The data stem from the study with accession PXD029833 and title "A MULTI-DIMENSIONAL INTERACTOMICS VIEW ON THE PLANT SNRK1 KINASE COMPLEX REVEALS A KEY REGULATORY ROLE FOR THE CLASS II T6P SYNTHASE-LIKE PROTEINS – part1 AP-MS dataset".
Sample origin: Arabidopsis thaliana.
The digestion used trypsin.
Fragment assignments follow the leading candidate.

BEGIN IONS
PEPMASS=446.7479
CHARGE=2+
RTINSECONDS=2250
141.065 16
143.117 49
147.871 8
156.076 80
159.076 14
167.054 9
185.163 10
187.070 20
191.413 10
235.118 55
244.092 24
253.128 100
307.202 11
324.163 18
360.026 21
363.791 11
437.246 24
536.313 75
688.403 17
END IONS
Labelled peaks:
156.076 y1
253.128 y2
324.163 y3
437.246 y4
536.313 y5
187.070 b2
244.092 b3
235.118 y2-H2O
159.076 a2
Peptide: GEGIVIAPH
Assignment confidence: confident
Formula: C40H65N11O12; Error: -0.2 ppm; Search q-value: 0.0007; Neutral mass: 891.481 Da; Termini: one end was not made by the enzyme; Stretches of unproven order: G1-E2